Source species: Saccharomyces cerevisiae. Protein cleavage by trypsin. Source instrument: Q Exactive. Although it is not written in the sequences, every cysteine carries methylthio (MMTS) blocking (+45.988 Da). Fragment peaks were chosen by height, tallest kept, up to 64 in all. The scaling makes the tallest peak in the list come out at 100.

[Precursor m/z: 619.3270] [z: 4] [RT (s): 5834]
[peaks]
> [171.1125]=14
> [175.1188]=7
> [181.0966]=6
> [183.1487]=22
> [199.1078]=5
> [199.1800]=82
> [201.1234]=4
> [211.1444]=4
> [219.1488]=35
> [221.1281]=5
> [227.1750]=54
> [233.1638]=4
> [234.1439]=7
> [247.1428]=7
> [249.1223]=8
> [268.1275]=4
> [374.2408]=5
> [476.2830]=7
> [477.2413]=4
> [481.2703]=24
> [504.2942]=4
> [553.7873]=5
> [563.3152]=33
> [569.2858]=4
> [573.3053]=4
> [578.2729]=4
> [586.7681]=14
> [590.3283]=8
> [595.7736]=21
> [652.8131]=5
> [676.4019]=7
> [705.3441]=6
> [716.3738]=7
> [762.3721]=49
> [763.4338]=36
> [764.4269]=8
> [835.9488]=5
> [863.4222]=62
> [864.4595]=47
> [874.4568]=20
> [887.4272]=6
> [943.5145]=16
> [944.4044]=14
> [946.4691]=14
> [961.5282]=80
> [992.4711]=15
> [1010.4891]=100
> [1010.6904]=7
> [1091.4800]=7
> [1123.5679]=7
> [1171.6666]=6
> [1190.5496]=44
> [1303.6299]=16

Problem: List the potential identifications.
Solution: VFTRPDGNTSDLPLPTSISK(gg)SK, 90%

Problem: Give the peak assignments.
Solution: 961.5282 y8 | 1190.5496 b11 | 763.4338 y6 | 219.1488 a2 | 563.3152 y4 | 481.2703 y8(2+) | 595.7736 b11(2+) | 1303.6299 b12 | 943.5145 y8-18 | 586.7681 b11-18(2+) | 247.1428 b2 | 476.2830 y3 | 234.1439 y2 | 676.4019 y5 | 716.3738 b6 | 887.4272 b8 | 1171.6666 y10 | 504.2942 b4

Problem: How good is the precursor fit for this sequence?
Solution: Theoretical m/z 619.3276; mass error -1.0 ppm.

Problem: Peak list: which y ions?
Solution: y2, y3, y4, y5, y6, y8 and y10.

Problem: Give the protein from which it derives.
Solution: Cell division control protein 1 (CDC1, P40986), residues 427 to 448.

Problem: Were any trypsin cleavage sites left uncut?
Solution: No site was missed.